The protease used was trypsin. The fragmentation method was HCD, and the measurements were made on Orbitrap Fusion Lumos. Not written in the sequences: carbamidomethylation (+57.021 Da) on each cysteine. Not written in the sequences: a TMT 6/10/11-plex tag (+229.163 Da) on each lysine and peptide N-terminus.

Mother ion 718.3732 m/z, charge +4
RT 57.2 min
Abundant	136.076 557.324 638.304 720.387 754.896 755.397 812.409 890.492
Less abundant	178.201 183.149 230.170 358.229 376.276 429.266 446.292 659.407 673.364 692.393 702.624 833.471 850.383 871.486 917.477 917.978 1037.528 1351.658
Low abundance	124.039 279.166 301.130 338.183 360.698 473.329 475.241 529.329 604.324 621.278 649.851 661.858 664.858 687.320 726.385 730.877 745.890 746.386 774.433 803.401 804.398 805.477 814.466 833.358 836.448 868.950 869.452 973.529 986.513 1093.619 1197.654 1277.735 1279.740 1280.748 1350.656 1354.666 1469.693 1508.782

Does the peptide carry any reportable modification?
Yes - oxidation on M7 and deamidation on N10.

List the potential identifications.
QAQYLGM(ox)PIN(deam)GPFKPDHYRY, secure, 99%

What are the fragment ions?
ion	m/z
imm(Y)	136.076
intact tag	230.170
HY internal	301.130
y(2)	338.183
b(1)	358.229
b(2)	429.266
a(3)	529.329
b(3)	557.324
y(7)++	604.324
y(4)-NH3	621.278
y(4)	638.304
GPFK internal	659.407
a(4)	692.393
b(4)	720.387
y(9)++	726.385
y(10)-H2O++	745.890
y(10)-NH3++	746.386
y(10)++	754.896
y(10)++ iso1	755.397
y(11)-H2O++	803.401
a(5)	805.477
y(11)++	812.409
PFKPD internal	814.466
y(6)-NH3	833.358
b(5)	833.471
y(6)	850.383
y(12)++	868.950
y(12)++ iso1	869.452
b(6)	890.492
y(13)++	917.477
y(13)++ iso1	917.978
b(7)-CH4SO	973.529
b(7)	1037.528
y(10)	1508.782

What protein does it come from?
Adenosylhomocysteinase (Ahcy, P50247), residues 413 to 432 (shared; other genes: 2).

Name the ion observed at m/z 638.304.
The signal at m/z 638.304 is annotated y(4): the last 4 residues (HYRY), charge 1+.